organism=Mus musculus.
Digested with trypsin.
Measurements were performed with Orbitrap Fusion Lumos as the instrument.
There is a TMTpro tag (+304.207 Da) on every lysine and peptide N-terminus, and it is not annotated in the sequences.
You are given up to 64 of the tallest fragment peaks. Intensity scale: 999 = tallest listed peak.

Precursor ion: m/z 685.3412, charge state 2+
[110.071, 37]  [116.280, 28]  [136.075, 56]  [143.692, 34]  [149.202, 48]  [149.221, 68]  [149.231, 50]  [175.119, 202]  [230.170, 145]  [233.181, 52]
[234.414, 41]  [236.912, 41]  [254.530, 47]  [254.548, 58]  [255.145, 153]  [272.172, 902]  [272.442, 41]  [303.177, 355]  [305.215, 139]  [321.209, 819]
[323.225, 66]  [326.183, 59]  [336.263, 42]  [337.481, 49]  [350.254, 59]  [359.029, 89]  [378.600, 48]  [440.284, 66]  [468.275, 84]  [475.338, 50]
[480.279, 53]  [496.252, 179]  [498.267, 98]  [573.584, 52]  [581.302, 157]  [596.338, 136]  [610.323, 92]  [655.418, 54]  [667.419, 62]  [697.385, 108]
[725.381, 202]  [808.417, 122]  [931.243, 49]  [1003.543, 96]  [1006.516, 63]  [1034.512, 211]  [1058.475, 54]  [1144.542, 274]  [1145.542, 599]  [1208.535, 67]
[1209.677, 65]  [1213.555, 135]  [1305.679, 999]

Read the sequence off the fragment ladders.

Precursor m/z = 685.3412, charge = 2+, neutral mass = 1368.668 Da.

Series: y; read from: C-terminus; start: water plus a proton (19.018):
y1 175.119: +156.101 = R
y2 272.172: +97.053 = P
y4 498.267: +226.095 = a gap, perhaps E + P
From the final y ion to the full peptide (MH+): 871.41 = an unassigned stretch

b series (read from the N-terminus; start 1.007, a proton):
b1 468.275: +467.268 = Y with the terminal +304.21
b2 596.338: +128.063 = Q
b3 725.381: +129.043 = E

From b 725.381, y 498.267 and the neutral mass: 147.03 = M(+15.99)

So far the sequence reads YQEM(ox)<gap 226.095>PR, with masses in place of the unread parts.

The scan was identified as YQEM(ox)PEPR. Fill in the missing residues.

226.095 Da is PE, whose residues add up to 226.095.
Total: 1368.667 Da calculated, 1368.668 Da from the precursor.

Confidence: near certain
Peak identities: 175.119 (y1); 272.172 (y2); 498.267 (y4); 468.275 (b1); 596.338 (b2); 725.381 (b3); 255.145 (y2-NH3); 581.302 (y5-CH4SO); 808.417 (b4-CH4SO); 1034.512 (b6-CH4SO); 440.284 (a1); 697.385 (a3); 136.075 (Y immonium); 305.215 (cleaved tag)